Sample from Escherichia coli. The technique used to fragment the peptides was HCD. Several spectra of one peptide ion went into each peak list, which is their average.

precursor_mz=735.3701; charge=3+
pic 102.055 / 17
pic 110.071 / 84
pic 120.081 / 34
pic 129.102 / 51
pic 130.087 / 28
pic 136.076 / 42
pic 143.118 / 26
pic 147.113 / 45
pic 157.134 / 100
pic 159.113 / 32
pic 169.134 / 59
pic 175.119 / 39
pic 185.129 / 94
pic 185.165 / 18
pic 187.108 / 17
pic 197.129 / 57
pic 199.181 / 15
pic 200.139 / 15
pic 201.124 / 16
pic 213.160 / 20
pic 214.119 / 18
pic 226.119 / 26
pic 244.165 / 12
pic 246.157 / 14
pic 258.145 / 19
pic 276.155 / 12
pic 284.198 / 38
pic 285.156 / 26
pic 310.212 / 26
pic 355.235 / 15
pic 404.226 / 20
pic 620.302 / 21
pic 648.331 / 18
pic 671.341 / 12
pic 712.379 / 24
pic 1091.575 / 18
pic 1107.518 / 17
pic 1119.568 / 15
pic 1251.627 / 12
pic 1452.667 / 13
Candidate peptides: {"ALVAVNLASEEPYHNALNEK, carrying a sodium ion in place of a proton (+21.982 Da) at an undetermined site": "90%"}
Annotated peaks: immonium E (102.055), immonium H (110.071), y(1)-H2O (129.102), y(1)-NH3 (130.087), immonium Y (136.076), y(1) (147.113), a(2) (157.134), b(2) (185.129), LV-CO internal (185.165), LV internal (213.160), VN internal (214.119), y(2)-H2O (258.145), y(2) (276.155), b(3) (284.198), AVN internal (285.156), b(4) (355.235), y(6)-NH3 (671.341), a(11) (1091.575), b(11) (1119.568)